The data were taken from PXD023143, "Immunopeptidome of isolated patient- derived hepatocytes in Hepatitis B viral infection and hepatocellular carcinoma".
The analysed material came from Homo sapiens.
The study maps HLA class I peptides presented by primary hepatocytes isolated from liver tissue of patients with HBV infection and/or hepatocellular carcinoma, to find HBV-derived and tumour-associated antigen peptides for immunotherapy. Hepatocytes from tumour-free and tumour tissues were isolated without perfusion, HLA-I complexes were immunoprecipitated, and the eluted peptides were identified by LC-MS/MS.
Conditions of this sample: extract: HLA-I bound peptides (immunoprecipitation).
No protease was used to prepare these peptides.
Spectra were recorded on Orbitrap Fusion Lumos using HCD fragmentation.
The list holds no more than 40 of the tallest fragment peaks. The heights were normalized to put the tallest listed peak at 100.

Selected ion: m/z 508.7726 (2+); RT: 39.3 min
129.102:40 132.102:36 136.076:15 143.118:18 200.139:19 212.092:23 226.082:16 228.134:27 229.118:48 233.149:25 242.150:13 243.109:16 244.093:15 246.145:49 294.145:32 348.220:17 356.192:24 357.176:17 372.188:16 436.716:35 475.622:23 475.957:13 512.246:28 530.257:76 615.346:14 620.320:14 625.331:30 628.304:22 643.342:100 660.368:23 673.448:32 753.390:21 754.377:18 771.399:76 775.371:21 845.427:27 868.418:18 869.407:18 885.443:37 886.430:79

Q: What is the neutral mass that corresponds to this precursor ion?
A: That works out to 1015.531 Da: (m/z − 1.00728) × 2.

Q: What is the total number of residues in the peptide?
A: Its length is 9 residues.

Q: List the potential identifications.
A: KQDGTIQNL
Estimated probability: 99%

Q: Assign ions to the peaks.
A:
132.102 y1
246.145 y2
372.188 b3
530.257 b5
643.342 b6
771.399 b7
885.443 b8
228.134 y2-H2O
229.118 y2-NH3
356.192 y3-H2O
357.176 y3-NH3
512.246 b5-H2O
625.331 b6-H2O
753.390 b7-H2O
754.377 b7-NH3
868.418 b8-NH3
615.346 a6
242.150 internal-IQ
243.109 internal-QN
244.093 internal-QD

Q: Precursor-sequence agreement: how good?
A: The mass error is +0.8 ppm, as the calculated m/z is 508.7722.

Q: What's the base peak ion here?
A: m/z 643.342 represents b6, namely the first 6 residues (KQDGTI), charge 1+.